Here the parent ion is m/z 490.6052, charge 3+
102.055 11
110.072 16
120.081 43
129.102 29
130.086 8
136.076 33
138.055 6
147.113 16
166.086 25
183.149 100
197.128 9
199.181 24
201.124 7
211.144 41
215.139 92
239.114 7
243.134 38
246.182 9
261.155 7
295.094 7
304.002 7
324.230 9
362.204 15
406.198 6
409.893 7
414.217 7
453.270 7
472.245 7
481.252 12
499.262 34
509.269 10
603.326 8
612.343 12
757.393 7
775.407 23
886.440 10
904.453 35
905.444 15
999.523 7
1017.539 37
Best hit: LEPIIEYIHTNK
Estimated probability: 0.99
Formula: C68H108N16O20; Explained intensity: 78%; Bond coverage: 9 of 11; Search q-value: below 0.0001; From protein: dihydropteroate synthase (folP, A0AAI8QGA1); Protein's organism: Helicobacter cinaedi; Observed mass: 1468.794 Da
Fragment matches: [(102.055, "imm E"), (110.072, "imm H"), (129.102, "y1-H2O+"), (130.086, "y1-NH3+"), (136.076, "imm Y"), (147.113, "y1+"), (183.149, "internal PI-CO"), (211.144, "internal PI"), (215.139, "a2+"), (239.114, "internal HT"), (243.134, "b2+"), (261.155, "y2+"), (324.230, "internal PII"), (362.204, "y3+"), (406.198, "internal IEY"), (409.893, "y10+++"), (453.270, "b4+"), (481.252, "y4-H2O+"), (499.262, "y4+"), (509.269, "y8++"), (612.343, "y5+"), (757.393, "y6-H2O+"), (775.407, "y6+"), (886.440, "y7-H2O+"), (904.453, "y7+"), (999.523, "y8-H2O+"), (1017.539, "y8+")]

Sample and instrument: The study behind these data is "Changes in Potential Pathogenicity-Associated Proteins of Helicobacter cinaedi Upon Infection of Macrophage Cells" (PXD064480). The origin of the sample is Helicobacter cinaedi CCUG 18818 = ATCC BAA-847. Sample conditions: strain: ATCC BAA-847. Enzymatic digestion was performed using trypsin. The instrument in this experiment was Q Exactive HF.